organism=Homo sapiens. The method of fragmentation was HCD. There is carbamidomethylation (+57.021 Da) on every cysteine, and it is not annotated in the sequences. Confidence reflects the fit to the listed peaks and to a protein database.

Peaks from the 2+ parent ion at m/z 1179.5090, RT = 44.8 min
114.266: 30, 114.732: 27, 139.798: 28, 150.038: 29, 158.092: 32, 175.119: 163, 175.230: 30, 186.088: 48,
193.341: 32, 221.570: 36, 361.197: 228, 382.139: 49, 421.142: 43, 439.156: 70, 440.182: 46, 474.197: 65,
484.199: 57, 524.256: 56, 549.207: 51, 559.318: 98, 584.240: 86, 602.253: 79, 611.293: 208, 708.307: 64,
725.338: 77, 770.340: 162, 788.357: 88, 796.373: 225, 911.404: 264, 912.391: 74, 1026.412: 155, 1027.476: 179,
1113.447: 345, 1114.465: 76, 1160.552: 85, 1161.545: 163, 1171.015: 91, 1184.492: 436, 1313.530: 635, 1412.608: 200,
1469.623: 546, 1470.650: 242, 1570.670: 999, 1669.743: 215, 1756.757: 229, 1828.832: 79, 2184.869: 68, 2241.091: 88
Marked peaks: 175.119 -> y1 +R, 361.197 -> y2 +W, 524.256 -> y3 +Y, 611.293 -> y4 +S, 725.338 -> y5 +N, 796.373 -> y6 +A, 911.404 -> y7 +D, 1026.412 -> y8 +D, 1113.447 -> y9 +S, 1184.492 -> y10 +A, 1313.530 -> y11 +E, 1412.608 -> y12 +V, 1469.623 -> y13 +G, 1570.670 -> y14 +T, 1669.743 -> y15 +V, 1756.757 -> y16 +S, 474.197 -> b6, 602.253 -> b7 +Q, 788.357 -> b9 +SV, 158.092 -> y1-NH3, 708.307 -> y5-NH3, 584.240 -> b7-H2O, 770.340 -> b9-H2O, 1027.476 -> b12-H2O, 1171.015 -> precursor-NH3²⁺, 186.088 -> int GQ
Interpretation: GSGSGQQSVTGVEASDDANSYWR
P(correct): 0.99
Modified residues: none
Chemical formula: C96H144N30O40
Calculated mass: 2357.0156 Da
Precursor mass error: -5.2 ppm